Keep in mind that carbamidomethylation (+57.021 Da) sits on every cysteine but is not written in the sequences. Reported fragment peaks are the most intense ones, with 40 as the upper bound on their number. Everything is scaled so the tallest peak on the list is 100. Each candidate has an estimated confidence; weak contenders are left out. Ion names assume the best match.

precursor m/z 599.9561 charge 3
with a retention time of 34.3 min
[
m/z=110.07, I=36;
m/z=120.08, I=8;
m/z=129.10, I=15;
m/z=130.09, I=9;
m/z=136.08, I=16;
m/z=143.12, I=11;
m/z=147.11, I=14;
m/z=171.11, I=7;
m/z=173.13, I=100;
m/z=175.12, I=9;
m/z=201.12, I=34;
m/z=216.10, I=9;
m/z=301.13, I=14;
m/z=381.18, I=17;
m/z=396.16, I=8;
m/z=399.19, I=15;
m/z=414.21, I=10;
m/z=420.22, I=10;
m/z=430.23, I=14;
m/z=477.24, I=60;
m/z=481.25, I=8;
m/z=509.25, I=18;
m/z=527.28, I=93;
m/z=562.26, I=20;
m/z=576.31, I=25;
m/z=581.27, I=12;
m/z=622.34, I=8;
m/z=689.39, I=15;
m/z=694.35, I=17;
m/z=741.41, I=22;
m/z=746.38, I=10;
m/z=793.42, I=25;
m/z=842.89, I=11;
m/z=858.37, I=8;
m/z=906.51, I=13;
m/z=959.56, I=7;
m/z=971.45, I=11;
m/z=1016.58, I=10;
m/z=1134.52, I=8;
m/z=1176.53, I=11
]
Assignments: immonium H at 110.07 | y1-H2O at 129.10 | y1-NH3 at 130.09 | immonium Y at 136.08 | y1 at 147.11 | a2 at 173.13 | b2 at 201.12 | int. YH at 301.13 | int. PPAD at 381.18 | int. SGNH at 396.16 | y7^2+ at 414.21 | y4 at 430.23 | a5 at 481.25 | b5 at 509.25 | y5 at 527.28 | y15^3+ at 562.26 | y15^2+ at 842.89 | b9 at 971.45 | b10 at 1134.52 | y10 at 1176.53
Best candidate: LSGNHIAYDYHPPADK [99%]
Mods: none; Matched intensity: 61%; Backbone bonds with an ion: 9 of 15; Measured neutral mass: 1796.846 Da

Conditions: Species sampled: Homo sapiens. Peptides were fragmented with HCD.